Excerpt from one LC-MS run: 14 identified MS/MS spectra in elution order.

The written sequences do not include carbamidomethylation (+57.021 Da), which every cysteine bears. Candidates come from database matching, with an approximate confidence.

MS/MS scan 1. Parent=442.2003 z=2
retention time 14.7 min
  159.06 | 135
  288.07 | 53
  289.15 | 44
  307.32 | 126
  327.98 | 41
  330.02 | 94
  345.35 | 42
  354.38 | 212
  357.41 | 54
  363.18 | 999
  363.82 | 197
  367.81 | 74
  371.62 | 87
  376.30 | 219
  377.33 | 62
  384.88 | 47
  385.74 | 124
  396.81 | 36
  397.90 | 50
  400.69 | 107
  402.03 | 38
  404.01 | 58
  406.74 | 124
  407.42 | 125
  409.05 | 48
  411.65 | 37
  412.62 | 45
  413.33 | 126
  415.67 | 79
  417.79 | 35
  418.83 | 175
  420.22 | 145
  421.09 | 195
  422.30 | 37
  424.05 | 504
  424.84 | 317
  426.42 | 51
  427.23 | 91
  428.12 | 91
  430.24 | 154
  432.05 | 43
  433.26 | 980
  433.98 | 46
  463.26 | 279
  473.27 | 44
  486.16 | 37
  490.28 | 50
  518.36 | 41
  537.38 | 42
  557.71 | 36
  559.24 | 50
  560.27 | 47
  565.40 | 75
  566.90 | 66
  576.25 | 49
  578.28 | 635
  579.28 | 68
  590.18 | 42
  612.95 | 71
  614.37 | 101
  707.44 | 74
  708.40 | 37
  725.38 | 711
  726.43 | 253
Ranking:
#1 ASFDSSNR (near certain, 99%)
Identified fragments: b2 (159.06); b3-18 (288.07); y6-18^2 (354.38); y6^2 (363.18); y3 (376.30); y3 M+1 (377.33); y7^2 (406.74); b4 (421.09); prec-18^2 (433.26); y4 (463.26); b5-18 (490.28); y5 (578.28); y5 M+1 (579.28); y6 (725.38); y6 M+1 (726.43)

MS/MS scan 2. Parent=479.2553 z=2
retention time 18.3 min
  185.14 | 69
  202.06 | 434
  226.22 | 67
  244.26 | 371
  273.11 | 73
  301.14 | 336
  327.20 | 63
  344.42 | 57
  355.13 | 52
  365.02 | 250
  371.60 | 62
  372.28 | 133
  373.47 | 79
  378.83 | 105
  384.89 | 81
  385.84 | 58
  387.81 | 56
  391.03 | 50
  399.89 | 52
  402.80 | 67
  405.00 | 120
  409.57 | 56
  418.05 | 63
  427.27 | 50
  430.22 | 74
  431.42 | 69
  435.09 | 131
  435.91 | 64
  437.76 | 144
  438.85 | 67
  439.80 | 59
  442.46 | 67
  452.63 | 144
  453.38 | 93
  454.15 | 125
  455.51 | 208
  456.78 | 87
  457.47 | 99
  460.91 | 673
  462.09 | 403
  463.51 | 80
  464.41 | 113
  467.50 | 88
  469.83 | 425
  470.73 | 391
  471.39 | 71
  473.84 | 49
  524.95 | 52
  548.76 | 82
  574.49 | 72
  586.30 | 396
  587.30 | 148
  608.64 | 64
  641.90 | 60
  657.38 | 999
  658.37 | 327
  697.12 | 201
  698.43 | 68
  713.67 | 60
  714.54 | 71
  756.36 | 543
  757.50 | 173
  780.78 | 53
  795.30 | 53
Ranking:
#1 SNVADQVPK (near certain, 99%)
Identified fragments: b2-17 (185.14); b2 (202.06); y2-18 (226.22); y2 (244.26); a3 (273.11); b3 (301.14); b4-17 (355.13); b4 (372.28); y7^2 (378.83); y5 (586.30); y5 M+1 (587.30); y6 (657.38); y6 M+1 (658.37); y7 (756.36); y7 M+1 (757.50)

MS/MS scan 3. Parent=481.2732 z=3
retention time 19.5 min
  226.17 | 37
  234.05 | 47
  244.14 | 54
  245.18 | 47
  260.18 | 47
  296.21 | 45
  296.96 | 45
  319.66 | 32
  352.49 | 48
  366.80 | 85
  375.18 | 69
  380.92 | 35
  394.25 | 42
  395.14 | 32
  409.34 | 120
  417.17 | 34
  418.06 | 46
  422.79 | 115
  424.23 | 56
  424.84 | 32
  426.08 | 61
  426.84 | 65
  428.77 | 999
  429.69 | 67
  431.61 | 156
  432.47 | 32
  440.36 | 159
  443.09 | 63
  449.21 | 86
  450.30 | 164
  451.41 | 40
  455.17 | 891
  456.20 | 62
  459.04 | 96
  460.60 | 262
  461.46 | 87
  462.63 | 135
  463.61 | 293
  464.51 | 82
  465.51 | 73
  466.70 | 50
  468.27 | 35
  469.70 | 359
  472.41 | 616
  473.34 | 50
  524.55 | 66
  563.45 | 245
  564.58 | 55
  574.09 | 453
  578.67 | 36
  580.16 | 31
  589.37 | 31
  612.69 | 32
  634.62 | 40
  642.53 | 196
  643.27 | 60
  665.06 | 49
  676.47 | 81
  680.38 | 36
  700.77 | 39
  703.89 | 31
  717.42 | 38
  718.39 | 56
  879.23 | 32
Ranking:
#1 GTHVKDQLLTTTK (near certain, 99%)
Identified fragments: b3 (296.21); y11^3 (428.77); b8-18^2 or b8-17^2 (431.61); b8^2 (440.36); y4 (450.30); y4 M+1 (451.41); y8^2 (460.60); y12^3 (462.63); y5 (563.45); y5 M+1 (564.58); y10^2 (574.09); y11^2 (642.53); y6 (676.47)

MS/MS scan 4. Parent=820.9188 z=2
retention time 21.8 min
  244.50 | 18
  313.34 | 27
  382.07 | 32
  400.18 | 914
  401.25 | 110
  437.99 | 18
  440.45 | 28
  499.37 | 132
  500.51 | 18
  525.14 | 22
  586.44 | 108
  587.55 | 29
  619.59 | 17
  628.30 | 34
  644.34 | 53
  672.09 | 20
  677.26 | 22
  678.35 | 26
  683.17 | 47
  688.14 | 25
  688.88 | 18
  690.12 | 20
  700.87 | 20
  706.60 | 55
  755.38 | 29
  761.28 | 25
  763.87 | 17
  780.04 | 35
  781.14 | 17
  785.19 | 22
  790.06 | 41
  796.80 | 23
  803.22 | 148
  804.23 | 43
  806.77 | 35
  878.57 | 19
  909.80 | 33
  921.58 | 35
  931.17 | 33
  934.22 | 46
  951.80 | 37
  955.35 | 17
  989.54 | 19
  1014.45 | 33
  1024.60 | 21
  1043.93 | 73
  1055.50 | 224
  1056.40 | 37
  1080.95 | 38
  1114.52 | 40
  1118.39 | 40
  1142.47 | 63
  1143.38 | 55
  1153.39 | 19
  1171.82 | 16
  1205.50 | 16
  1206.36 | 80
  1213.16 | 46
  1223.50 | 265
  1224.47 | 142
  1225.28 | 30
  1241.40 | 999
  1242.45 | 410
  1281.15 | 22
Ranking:
#1 VVEAAQDENVSVPQR (very likely, 90%)
Identified fragments: y3 (400.18); y3 M+1 (401.25); y4 (499.37); y4 M+1 (500.51); y5 or y10^2 (586.44); b10 (1055.50); b10 M+1 (1056.40); a11 (1114.52); b11 (1142.47); b11 M+1 (1143.38); b12-18 (1223.50); b12-18 M+1 (1224.47); b12 (1241.40)

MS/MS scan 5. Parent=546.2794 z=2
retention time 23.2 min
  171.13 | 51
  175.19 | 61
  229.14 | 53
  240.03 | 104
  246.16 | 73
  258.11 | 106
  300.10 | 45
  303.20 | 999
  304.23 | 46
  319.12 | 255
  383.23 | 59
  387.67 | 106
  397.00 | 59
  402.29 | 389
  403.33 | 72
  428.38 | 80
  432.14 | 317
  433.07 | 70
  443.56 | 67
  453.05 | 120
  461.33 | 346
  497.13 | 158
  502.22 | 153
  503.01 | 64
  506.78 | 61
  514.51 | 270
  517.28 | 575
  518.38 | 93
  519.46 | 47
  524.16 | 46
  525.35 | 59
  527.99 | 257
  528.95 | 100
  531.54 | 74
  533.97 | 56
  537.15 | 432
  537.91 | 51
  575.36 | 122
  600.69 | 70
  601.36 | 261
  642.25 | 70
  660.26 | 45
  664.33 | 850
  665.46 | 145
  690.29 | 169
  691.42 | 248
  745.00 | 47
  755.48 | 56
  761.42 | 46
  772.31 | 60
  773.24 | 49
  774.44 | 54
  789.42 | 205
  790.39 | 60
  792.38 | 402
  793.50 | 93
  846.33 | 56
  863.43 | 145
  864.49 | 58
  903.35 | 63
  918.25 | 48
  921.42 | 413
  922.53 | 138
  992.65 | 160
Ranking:
#1 VAEQFDVGAR (near certain, 99%)
Identified fragments: b2 (171.13); y1 (175.19); y2-17 (229.14); y2 (246.16); b3 (300.10); y3 (303.20); y7-18^2 (387.67); y4 (402.29); y4 M+1 (403.33); b4 (428.38); y8^2 (461.33); y5 (517.28); y5 M+1 (518.38); prec-18^2 (537.15); b5 (575.36); y6 (664.33); y6 M+1 (665.46); b6 (690.29); a7 (761.42); b7-17 (772.31); y7-18 (774.44); b7 (789.42); b7 M+1 (790.39); y7 (792.38); y7 M+1 (793.50); b8 (846.33); y8-18 (903.35); y8 (921.42); y8 M+1 (922.53); y9 (992.65)

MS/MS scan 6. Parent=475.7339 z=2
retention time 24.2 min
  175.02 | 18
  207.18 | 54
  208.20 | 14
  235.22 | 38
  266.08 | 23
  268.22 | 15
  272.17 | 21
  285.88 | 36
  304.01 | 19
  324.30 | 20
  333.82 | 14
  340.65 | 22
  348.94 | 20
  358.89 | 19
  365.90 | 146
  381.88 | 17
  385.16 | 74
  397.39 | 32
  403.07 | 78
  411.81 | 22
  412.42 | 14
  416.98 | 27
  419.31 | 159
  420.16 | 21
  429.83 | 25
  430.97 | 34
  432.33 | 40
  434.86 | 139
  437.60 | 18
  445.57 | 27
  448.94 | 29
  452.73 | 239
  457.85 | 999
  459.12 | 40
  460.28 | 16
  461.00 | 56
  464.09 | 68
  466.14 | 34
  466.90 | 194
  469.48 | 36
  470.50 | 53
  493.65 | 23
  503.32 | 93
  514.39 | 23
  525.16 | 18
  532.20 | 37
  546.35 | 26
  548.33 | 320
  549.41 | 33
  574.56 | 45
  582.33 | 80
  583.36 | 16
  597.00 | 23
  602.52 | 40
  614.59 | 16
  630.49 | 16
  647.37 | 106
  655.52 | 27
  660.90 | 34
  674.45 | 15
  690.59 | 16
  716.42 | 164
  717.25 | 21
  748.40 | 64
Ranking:
#1 DSTVEFPR (near certain, 99%)
Identified fragments: y2 (272.17); y6-18^2 (365.90); b4-18 (385.16); y3 (419.31); y3 M+1 (420.16); prec-18^2 (466.90); b5 (532.20); y4 (548.33); y4 M+1 (549.41); y5 (647.37)

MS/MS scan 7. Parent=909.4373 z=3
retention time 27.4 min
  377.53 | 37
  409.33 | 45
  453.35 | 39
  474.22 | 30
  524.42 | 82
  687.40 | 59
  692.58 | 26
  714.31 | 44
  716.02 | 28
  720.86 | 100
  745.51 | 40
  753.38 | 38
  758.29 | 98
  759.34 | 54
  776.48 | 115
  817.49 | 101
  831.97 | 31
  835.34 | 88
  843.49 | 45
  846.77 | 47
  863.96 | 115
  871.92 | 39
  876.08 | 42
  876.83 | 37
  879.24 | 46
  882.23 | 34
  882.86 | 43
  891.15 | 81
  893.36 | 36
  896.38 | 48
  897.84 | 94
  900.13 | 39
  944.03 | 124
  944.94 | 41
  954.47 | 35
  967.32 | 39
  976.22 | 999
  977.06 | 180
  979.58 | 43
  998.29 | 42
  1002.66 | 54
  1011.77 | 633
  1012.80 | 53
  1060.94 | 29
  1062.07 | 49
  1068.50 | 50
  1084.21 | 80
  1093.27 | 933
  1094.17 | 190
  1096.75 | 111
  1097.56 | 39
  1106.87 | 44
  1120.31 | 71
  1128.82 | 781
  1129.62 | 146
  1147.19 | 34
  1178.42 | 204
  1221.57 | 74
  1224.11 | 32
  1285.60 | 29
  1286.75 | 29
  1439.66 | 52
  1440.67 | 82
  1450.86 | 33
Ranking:
#1 IGGGSVAYAPQGLDGAEGGDHPPTVTM(ox)R (very likely, 90%)
Identified fragments: y7^2 (409.33); b6-18 (453.35); b7-18 (524.42); b8-18 (687.40); y14^2 (720.86); b9-18 (758.29); b9-18 M+1 (759.34); b9 (776.48); y7 (817.49); y16^2 (835.34); y8 (954.47); y19^2 (976.22); y20^2 (1011.77); y21^2 (1093.27); y22^2 (1128.82); y23^2 (1178.42); y24^2 (1221.57); y14 (1440.67)

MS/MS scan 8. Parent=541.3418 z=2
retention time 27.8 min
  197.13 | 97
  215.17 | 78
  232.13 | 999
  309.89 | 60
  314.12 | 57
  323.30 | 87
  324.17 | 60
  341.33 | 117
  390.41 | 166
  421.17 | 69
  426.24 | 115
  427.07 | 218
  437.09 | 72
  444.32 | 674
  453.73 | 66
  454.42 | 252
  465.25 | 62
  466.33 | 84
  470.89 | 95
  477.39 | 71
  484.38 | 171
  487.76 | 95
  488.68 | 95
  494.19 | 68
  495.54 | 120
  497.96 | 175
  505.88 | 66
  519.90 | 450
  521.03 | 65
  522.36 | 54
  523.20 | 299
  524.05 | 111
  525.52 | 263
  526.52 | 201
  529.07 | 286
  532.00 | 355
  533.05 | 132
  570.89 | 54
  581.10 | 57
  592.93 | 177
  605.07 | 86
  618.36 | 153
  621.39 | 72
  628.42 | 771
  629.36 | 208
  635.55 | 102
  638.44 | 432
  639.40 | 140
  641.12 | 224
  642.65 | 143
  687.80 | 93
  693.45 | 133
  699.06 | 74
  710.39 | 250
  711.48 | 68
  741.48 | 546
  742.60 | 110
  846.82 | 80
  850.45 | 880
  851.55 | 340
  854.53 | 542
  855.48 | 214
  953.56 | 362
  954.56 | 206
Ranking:
#1 KVLIAIPDGR (near certain, 99%)
Identified fragments: y2-17 (215.17); y2 (232.13); b3-18 (323.30); b3 (341.33); y4 (444.32); b4 (454.42); y9^2 (477.39); b5 (525.52); prec-18^2 (532.00); b6-17 (621.39); y6 (628.42); y6 M+1 (629.36); b6 (638.44); b6 M+1 (639.40); y7 (741.48); y7 M+1 (742.60); b8 (850.45); b8 M+1 (851.55); y8 (854.53); y8 M+1 (855.48); y9 (953.56); y9 M+1 (954.56)

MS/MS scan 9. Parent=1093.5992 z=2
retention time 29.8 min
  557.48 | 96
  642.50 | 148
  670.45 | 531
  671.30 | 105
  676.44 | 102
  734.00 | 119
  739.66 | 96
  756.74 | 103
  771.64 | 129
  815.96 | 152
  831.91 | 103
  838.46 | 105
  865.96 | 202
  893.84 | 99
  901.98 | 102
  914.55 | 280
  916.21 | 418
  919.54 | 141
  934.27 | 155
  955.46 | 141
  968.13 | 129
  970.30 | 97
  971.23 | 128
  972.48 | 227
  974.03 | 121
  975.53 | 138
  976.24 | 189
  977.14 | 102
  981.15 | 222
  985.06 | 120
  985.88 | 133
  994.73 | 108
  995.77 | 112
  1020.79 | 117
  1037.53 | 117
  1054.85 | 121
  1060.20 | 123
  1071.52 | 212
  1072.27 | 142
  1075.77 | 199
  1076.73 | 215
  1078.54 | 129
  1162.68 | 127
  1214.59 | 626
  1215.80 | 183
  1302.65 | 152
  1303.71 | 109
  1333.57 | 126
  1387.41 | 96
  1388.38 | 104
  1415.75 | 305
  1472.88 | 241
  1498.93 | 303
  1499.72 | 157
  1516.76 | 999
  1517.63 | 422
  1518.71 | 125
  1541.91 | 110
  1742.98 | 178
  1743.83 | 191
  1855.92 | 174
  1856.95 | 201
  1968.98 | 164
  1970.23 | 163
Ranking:
#1 LLETGRPVQGYSNTPELLAK (near certain, 99%)
Identified fragments: y6 or b6 (670.45); a8 (838.46); y17^2 (916.21); y9-17 (955.46); y9 (972.48); b18^2 (985.06); b11 (1214.59); y12-18 (1302.65); y12-18 M+1 (1303.71); b13 (1415.75); y14 (1516.76); y14 M+1 (1517.63); b16 (1742.98); b16 M+1 (1743.83); b17 (1855.92); b17 M+1 (1856.95); b18 (1968.98)

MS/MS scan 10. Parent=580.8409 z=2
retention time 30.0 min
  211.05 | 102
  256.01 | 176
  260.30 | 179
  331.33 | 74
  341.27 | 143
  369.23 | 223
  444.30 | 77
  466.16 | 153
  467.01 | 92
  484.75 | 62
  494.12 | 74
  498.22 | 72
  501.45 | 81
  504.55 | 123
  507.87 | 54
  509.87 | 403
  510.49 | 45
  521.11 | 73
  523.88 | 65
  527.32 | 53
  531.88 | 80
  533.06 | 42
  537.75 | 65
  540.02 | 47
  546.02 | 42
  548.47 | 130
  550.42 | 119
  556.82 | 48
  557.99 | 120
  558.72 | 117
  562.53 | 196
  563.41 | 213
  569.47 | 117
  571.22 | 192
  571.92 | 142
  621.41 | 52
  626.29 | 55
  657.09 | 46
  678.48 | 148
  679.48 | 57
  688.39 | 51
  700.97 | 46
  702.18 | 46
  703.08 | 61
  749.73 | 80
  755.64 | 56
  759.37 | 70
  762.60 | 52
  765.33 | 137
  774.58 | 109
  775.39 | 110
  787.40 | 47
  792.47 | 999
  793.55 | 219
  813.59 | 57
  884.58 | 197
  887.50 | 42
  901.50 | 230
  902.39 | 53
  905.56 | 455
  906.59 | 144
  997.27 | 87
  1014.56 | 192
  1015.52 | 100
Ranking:
#1 AALINSM(ox)LALK (near certain, 99%)
Identified fragments: y2 (260.30); y3 (331.33); a4 (341.27); b4 (369.23); y4 (444.30); y9^2 (509.87); prec-18^2 (571.92); y6 (678.48); y6 M+1 (679.48); y7-17 (775.39); y7 (792.47); y7 M+1 (793.55); b8-17 (813.59); b9-17 (884.58); y8-18 (887.50); b9 (901.50); b9 M+1 (902.39); y8 (905.56); y8 M+1 (906.59); b10 (1014.56); b10 M+1 (1015.52)

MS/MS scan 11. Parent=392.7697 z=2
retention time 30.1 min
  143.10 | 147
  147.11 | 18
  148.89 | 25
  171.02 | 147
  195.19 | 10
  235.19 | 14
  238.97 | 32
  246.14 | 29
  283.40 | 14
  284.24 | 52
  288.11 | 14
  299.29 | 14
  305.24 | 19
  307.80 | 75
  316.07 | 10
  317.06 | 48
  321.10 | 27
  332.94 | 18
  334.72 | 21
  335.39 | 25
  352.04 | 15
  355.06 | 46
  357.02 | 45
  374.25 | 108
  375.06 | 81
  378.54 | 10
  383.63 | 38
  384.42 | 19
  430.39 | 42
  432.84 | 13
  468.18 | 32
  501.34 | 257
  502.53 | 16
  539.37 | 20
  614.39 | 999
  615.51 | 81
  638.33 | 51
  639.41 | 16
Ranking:
#1 GIIALAVK (near certain, 99%)
Identified fragments: a2 (143.10); b2 (171.02); y2 (246.14); b3 (284.24); y6^2 (307.80); y3 (317.06); b4 (355.06); y4 (430.39); b5 (468.18); y5 (501.34); y5 M+1 (502.53); b6 (539.37); y6 (614.39); y6 M+1 (615.51); b7 (638.33); b7 M+1 (639.41)

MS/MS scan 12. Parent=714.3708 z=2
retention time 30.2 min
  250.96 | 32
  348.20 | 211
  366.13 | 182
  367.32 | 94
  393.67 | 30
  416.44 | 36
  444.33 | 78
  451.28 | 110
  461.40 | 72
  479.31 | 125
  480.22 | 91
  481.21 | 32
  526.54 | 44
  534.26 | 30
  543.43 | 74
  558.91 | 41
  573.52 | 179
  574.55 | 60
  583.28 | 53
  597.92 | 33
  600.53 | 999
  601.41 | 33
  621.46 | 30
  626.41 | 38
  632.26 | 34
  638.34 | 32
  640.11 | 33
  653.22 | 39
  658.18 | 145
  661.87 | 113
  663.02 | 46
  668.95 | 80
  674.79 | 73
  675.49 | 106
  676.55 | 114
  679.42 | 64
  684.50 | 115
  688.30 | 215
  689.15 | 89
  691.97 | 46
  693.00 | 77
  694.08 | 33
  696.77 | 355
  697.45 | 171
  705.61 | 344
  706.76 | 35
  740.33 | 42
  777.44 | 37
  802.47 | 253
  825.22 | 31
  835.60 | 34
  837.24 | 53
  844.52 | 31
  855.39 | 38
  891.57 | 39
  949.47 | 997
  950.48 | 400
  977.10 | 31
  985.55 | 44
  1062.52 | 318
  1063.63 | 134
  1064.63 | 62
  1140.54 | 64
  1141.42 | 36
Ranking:
#1 LDHIFNDEGVLR (near certain, 99%)
Identified fragments: b3-18 (348.20); b3 (366.13); y4 (444.33); a4 (451.28); b4-18 (461.40); b4 (479.31); y5 (573.52); y5 M+1 (574.55); y10^2 (600.53); b5 (626.41); y11^2 (658.18); y6 (688.30); y6 M+1 (689.15); prec-18^2 (705.61); b6 (740.33); y7 (802.47); b7 (855.39); y8 (949.47); y8 M+1 (950.48); y9 (1062.52); y9 M+1 (1063.63); b10 (1140.54); b10 M+1 (1141.42)

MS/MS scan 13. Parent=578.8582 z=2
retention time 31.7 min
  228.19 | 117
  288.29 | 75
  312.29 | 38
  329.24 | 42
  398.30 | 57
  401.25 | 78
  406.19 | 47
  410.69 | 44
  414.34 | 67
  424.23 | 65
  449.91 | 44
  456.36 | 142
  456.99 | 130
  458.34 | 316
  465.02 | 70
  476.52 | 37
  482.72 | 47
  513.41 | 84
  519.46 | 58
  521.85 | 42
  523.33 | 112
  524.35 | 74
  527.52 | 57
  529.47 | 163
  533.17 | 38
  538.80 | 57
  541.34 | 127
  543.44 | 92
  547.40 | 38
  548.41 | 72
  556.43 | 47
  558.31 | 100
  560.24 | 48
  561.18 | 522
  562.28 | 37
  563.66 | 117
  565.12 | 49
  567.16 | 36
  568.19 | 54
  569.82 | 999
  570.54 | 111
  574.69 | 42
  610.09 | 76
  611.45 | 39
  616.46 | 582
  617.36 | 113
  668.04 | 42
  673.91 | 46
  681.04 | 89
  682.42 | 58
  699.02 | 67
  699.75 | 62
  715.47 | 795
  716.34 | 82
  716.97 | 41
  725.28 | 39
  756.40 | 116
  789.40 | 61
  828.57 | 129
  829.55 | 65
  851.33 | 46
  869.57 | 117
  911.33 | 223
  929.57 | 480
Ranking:
#1 INTLVSAGIIR (near certain, 99%)
Identified fragments: b2 (228.19); y2 (288.29); b3-17 (312.29); b3 (329.24); y3 (401.25); a4 (414.34); b4-18 (424.23); y9-18^2 (456.36); y4 (458.34); a5 or y10-18^2 (513.41); b5-18 (523.33); y5 (529.47); b5 (541.34); prec-18^2 (569.82); b6-17 (611.45); y6 (616.46); y6 M+1 (617.36); b7-17 (682.42); y7 (715.47); y7 M+1 (716.34); b8 (756.40); y8 (828.57); y8 M+1 (829.55); b9 (869.57); y9 (929.57)

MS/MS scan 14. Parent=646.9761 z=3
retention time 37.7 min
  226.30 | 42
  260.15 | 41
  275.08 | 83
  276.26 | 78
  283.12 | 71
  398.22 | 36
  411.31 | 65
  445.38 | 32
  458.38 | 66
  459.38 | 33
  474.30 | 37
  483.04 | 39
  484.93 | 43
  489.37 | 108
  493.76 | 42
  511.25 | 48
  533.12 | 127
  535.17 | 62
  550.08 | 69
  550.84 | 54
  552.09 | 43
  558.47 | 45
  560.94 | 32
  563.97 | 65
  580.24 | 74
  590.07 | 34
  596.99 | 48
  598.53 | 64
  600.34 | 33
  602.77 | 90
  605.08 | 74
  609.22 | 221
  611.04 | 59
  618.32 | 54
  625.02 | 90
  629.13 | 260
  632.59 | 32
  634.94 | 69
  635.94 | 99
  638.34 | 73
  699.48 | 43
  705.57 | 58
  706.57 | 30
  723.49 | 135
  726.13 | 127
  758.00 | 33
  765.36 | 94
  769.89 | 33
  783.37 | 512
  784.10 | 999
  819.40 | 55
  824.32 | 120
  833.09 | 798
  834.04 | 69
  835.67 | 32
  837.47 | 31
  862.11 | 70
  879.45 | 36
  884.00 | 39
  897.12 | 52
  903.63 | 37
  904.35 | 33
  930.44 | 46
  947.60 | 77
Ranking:
#1 GGCVDFDKIQNFFYTK (near certain, 99%)
Identified fragments: b3 (275.08); y3 (411.31); b5 (489.37); y4 (558.47); y14^3 or b11-18^2 (609.22); y5 (705.57); y5 M+1 (706.57); y11^2 (726.13); y12^2 (783.37); y6 (819.40); y13-18^2 or y13-17^2 (824.32); y13^2 (833.09); b8 (879.45); y7 (947.60)

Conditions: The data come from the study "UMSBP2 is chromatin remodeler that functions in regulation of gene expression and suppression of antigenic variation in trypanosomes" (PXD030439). The sample originates from Trypanosoma brucei. The study examines whether the Trypanosoma brucei zinc-finger protein UMSBP2 acts as a chromatin remodeler. Proteins binding UMSBP2 were captured from cell lysate on an affinity column carrying UMSBP2, eluted with high salt, separated by SDS-PAGE, and gel bands were identified by LC-MS/MS. The proteins had been digested by trypsin. Fragment spectra were generated by CID and measured on LTQ Orbitrap. MS2 resolution: low (0.5 m/z tolerance).